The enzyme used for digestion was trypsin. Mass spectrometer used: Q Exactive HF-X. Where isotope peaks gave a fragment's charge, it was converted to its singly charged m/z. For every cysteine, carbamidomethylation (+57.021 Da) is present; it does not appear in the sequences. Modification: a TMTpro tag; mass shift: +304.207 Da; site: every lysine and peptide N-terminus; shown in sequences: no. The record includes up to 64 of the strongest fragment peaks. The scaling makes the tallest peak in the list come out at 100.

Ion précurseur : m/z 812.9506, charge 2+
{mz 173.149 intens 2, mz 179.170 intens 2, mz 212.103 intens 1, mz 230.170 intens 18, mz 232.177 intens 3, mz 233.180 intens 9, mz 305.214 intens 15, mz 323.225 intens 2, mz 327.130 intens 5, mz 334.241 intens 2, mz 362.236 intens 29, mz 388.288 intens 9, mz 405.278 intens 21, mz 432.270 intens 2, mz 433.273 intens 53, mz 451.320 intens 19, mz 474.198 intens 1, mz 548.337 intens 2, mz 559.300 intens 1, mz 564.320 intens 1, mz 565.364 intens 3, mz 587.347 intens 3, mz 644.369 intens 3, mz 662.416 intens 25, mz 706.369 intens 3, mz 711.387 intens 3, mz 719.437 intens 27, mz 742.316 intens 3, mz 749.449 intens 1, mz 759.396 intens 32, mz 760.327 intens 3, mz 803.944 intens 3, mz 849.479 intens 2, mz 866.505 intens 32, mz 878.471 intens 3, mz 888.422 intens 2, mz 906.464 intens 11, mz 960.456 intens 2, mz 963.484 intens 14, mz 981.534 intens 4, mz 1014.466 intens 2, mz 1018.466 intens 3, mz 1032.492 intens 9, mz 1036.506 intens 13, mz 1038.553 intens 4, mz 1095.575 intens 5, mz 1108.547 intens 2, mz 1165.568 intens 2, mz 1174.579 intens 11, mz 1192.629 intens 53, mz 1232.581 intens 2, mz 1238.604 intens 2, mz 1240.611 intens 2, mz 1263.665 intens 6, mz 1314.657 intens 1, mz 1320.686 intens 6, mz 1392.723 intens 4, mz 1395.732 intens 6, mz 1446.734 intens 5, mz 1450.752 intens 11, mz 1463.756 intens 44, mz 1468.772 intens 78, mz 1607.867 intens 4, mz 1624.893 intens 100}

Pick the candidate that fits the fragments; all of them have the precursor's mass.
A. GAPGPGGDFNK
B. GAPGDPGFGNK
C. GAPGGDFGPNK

C

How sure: 0.99
Fragment assignments: 212.103 PN internal | 305.214 whole tag | 327.130 PGGD internal | 334.241 a1 | 362.236 b1 | 405.278 a2 | 433.273 b2 | 451.320 y1 | 474.198 PGGDF internal | 548.337 y2-NH3 | 565.364 y2 | 587.347 b4 | 644.369 b5 | 662.416 y3 | 719.437 y4 | 759.396 b6 | 803.944 precursor-H2O^2+ | 849.479 y5-NH3 | 866.505 y5 | 878.471 a7 | 906.464 b7 | 963.484 b8 | 981.534 y6 | 1038.553 y7 | 1095.575 y8 | 1174.579 b10 | 1192.629 y9 | 1263.665 y10 | 1624.893 precursor